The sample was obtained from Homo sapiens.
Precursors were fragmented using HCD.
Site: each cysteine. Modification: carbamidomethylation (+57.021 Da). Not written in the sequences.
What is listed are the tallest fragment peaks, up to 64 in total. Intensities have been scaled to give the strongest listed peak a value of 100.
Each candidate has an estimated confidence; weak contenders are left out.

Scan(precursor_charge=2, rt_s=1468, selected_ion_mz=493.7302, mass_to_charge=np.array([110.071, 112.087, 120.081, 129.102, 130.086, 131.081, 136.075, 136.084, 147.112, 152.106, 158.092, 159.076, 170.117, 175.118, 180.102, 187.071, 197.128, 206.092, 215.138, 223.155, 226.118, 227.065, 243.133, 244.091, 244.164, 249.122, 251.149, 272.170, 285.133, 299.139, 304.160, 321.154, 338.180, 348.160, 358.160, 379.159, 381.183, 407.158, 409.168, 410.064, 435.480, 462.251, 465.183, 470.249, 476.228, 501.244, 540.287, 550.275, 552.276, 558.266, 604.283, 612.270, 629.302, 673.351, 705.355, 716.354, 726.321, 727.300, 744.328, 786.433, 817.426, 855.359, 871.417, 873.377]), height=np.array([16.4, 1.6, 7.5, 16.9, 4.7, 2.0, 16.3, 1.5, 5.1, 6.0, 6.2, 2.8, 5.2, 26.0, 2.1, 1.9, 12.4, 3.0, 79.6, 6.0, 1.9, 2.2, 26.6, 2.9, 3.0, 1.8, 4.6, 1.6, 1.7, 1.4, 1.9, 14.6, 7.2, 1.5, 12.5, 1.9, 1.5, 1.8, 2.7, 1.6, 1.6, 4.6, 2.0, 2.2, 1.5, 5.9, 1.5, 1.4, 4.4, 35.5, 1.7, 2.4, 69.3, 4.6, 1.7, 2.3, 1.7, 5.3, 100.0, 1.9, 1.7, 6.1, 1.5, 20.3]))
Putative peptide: LEDAGYYR
ID confidence: 0.99
Chemical formula: C44H63N11O15
Cleavages seen: 7 of 7
From protein: Interleukin-1 receptor type 2 (IL1R2, P27930)
Protein positions: 199-206
Species: Homo sapiens
Neutral mass: 985.446 Da
Residues the ladder does not order: none
Matched peaks: 744.328 is y_6, 215.138 is a_2, 629.302 is y_5, 558.266 is y_4, 243.133 is b_2, 175.118 is y_1, 873.377 is y_7, 136.075 is imm(Y), 321.154 is y_2-NH3, 358.160 is b_3, 338.180 is y_2, 158.092 is y_1-NH3, 855.359 is y_7-H2O, 501.244 is y_3, 727.300 is y_6-NH3, 244.091 is DAG internal, 159.076 is DA-CO internal, 612.270 is y_5-NH3, 187.071 is DA internal, 407.158 is DAGY internal, 726.321 is y_6-H2O, 112.087 is imm(R-NH3)